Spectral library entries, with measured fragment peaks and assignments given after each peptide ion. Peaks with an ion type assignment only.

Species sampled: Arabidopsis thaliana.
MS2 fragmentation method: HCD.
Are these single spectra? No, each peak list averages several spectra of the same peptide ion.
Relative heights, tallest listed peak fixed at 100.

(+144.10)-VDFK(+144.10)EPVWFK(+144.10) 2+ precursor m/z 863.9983
#1 145.111|53% [intact tag]
#2 159.089|36% [immonium W]
#3 169.131|11% [internal PV-CO]
#4 197.126|8% [internal PV]
#5 244.172|5% [b1]
#6 291.212|92% [y1]
#7 359.200|41% [b2]
#8 383.202|9% [internal PVW]
#9 402.241|20% [internal K(+144.10)E]
#10 420.268|14% [y2-H2O]
#11 438.277|100% [y2]
#12 454.253|13% [b5++]
#13 478.272|8% [a3]
#14 502.778|9% [b6++]
#15 506.262|7% [b3]
#16 535.291|5% [internal DFK(+144.10)]
#17 549.309|19% [internal FK(+144.10)E]
#18 598.363|3% [internal K(+144.10)EPV]
#19 624.354|46% [y3]
#20 646.357|7% [internal FK(+144.10)EP]
#21 664.332|8% [internal DFK(+144.10)E]
#22 723.417|5% [y4]
#23 750.464|10% [a4]
#24 778.460|26% [b4]
#25 820.472|34% [y5]
#26 879.510|6% [a5]
#27 907.500|23% [b5]
#28 931.511|10% [y6-H2O]
#29 949.514|5% [y6]
#30 1004.564|7% [b6]
#31 1103.622|6% [b7]
Match confidence: 99%

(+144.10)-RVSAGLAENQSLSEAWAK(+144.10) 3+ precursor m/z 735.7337
#1 101.070|8% [immonium Q]
#2 102.054|9% [immonium E]
#3 145.106|18% [intact tag]
#4 159.090|30% [immonium W]
#5 173.127|11% [internal SL-CO]
#6 199.069|9% [internal SE-H2O]
#7 201.085|12% [internal AE]
#8 201.120|7% [internal SL]
#9 217.080|14% [internal SE]
#10 226.080|28% [internal EN-H2O]
#11 243.106|11% [internal NQ]
#12 244.091|7% [internal EN]
#13 288.116|9% [internal SEA]
#14 291.213|87% [y1]
#15 308.186|11% [b5++]
#16 315.127|6% [internal AEN]
#17 362.249|100% [y2]
#18 364.727|27% [b6++]
#19 400.246|33% [b7++]
#20 464.766|22% [b8++]
#21 513.275|8% [b9-NH3++]
#22 521.787|25% [b9++]
#23 530.308|11% [y3-H2O]
#24 548.327|37% [y3]
#25 577.304|9% [b10-NH3++]
#26 585.815|12% [b10++]
#27 598.342|10% [b5-NH3]
#28 615.365|40% [b5]
#29 619.364|30% [y4]
#30 620.823|8% [b11-NH3++]
#31 700.452|36% [a6]
#32 711.421|7% [b6-NH3]
#33 728.447|49% [b6]
#34 748.406|8% [y5]
#35 771.489|25% [a7]
#36 799.483|35% [b7]
#37 835.435|18% [y6]
#38 900.529|15% [a8]
#39 928.526|28% [b8]
#40 1042.566|14% [b9]
Match confidence: 99%

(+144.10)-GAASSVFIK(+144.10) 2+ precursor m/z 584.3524
#1 143.081|2% [internal AA]
#2 145.109|66% [intact tag]
#3 174.136|12% [a1]
#4 202.131|19% [b1]
#5 245.173|17% [a2]
#6 273.168|24% [b2]
#7 291.215|100% [y1]
#8 316.210|14% [a3]
#9 344.205|26% [b3]
#10 403.241|3% [a4]
#11 404.299|24% [y2]
#12 413.227|12% [b4-H2O]
#13 431.240|9% [b4]
#14 490.273|3% [a5]
#15 500.259|24% [b5-H2O]
#16 518.269|11% [b5]
#17 551.368|16% [y3]
#18 589.341|4% [a6]
#19 599.327|16% [b6-H2O]
#20 617.339|8% [b6]
#21 650.440|4% [y4]
#22 737.471|4% [y5]
#23 764.406|5% [b7]
#24 824.502|4% [y6]
Match confidence: 99%

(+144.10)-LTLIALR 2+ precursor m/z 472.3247
#1 145.107|50% [intact tag]
#2 146.113|3% [intact tag 13C]
#3 157.107|5% [y1-H2O]
#4 157.133|19% [internal IA-CO]
#5 158.091|33% [y1-NH3]
#6 175.118|100% [y1]
#7 185.127|21% [internal IA]
#8 187.143|20% [internal TL-CO]
#9 197.128|8% [internal TL-H2O]
#10 199.179|10% [internal LI-CO]
#11 215.138|36% [internal TL]
#12 227.174|7% [internal LI]
#13 230.197|10% [a1]
#14 258.193|12% [b1]
#15 271.175|24% [y2-NH3]
#16 288.201|6% [y2]
#17 298.211|8% [internal LIA]
#18 310.211|42% [internal TLI-H2O]
#19 328.221|23% [internal TLI]
#20 341.229|6% [b2-H2O]
#21 342.212|19% [y3-NH3]
#22 359.239|31% [b2]
#23 399.258|15% [internal TLIA]
#24 444.328|14% [a3]
#25 454.314|13% [b3-H2O]
#26 455.291|5% [y4-NH3]
#27 557.411|6% [a4]
#28 585.405|30% [b4]
#29 668.444|3% [y6-H2O]
#30 686.452|56% [y6]
Match confidence: 99%

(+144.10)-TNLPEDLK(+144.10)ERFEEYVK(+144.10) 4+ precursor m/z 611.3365
#1 102.054|8% [immonium E]
#2 136.074|31% [immonium Y]
#3 145.107|34% [intact tag]
#4 199.106|7% [internal PE-CO]
#5 218.159|18% [a1]
#6 227.098|7% [internal PE]
#7 246.154|12% [b1]
#8 291.211|100% [y1]
#9 342.125|17% [internal PED]
#10 360.195|55% [b2]
#11 390.277|39% [y2]
#12 473.278|43% [b3]
#13 474.273|8% [b3 13C]
#14 543.639|44% [y10+++]
#15 553.340|22% [y3]
#16 557.796|7% [y7++]
#17 622.317|5% [y8++]
#18 657.346|13% [y13+++]
#19 664.367|9% [y4-H2O]
#20 682.378|13% [y4]
#21 742.903|21% [b10++]
#22 985.510|11% [y13++]
Match confidence: 99%

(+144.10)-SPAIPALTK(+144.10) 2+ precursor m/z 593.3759
#1 141.102|24% [internal PA-CO]
#2 145.109|74% [intact tag]
#3 169.097|56% [internal PA]
#4 183.149|16% [internal IP-CO]
#5 204.146|37% [a1]
#6 211.144|9% [internal IP]
#7 232.141|56% [b1]
#8 282.181|19% [internal PAI]
#9 291.215|80% [y1]
#10 301.200|4% [a2]
#11 337.222|3% [y5++]
#12 372.236|19% [a3]
#13 374.251|8% [y2-H2O]
#14 382.221|4% [b3-H2O]
#15 383.227|4% [internal PALT]
#16 392.262|81% [y2]
#17 400.231|100% [b3]
#18 450.269|3% [internal PAIPA]
#19 485.320|11% [a4]
#20 487.336|3% [y3-H2O]
#21 505.347|29% [y3]
#22 513.315|10% [b4]
#23 576.383|14% [y4]
#24 655.427|8% [y5-H2O]
#25 673.436|92% [y5]
#26 786.520|4% [y6]
#27 954.614|4% [y8]
Match confidence: 99%